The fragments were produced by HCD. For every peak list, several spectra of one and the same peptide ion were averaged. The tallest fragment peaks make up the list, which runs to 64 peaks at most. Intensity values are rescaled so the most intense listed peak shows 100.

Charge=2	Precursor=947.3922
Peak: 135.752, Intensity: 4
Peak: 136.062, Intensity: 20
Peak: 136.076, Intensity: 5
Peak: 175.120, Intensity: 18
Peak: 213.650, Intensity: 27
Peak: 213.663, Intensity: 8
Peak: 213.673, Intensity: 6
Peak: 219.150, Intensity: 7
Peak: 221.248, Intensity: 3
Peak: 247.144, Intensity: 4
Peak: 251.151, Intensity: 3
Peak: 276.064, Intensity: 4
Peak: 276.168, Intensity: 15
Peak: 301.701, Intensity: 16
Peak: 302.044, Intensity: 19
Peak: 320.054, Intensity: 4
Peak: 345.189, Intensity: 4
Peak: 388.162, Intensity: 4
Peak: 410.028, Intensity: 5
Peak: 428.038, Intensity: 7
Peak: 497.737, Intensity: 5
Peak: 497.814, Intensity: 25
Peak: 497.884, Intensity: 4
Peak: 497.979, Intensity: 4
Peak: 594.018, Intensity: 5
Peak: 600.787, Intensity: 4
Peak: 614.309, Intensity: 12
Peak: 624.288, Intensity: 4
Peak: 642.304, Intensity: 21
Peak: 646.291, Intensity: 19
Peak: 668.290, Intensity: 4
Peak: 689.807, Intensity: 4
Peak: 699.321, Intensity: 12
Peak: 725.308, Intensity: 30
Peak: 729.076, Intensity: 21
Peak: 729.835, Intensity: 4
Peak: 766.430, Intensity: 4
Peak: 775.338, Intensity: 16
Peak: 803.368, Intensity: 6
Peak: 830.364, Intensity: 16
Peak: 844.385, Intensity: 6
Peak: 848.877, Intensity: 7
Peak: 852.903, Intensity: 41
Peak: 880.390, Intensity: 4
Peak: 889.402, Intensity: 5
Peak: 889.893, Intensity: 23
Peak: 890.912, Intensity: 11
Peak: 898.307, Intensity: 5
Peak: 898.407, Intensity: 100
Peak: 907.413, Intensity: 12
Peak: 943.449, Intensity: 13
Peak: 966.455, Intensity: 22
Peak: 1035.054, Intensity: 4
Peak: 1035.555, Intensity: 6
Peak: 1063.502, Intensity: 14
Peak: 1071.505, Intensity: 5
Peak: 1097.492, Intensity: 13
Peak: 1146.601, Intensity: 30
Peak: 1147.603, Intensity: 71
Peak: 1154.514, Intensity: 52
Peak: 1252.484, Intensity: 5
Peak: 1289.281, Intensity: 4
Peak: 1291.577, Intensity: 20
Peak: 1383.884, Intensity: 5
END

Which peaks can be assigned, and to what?
y(1)+ +R (175.120); y(2)+ +T (276.168); y(10)+ (1252.484); b(2)+ +VF (247.144); b(6)+ (642.304); b(7)+ +G (699.321); b(8)+ +M (830.364); b(9)+ +L (943.449); b(10)+ +Q (1071.505); b(12)+ +GY (1291.577); b(12)++ (646.291); y(3)-H3PO4+ (345.189); y(5)-H3PO4+ (668.290); y(6)-H3PO4+ (725.308); y(8)-H3PO4+ (966.455); y(9)-H3PO4+ (1097.492); y(10)-H3PO4+ (1154.514); y(12)-H3PO4++ (689.807); y(14)-H3PO4++ (775.338); y(15)-H3PO4++ (848.877); b(6)-H2O+ (624.288); a(2)+ (219.150); a(6)+ (614.309); prec-H3PO4++ (898.407); imm Y (136.076)

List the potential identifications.
VFGNSHGMLQGYC(cam)S(ph)TR (0.85); or VFGNSHGMLQGYC(cam)ST(ph)R (0.10)

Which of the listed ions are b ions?
b2, b6, b7, b8, b9, b10 and b12.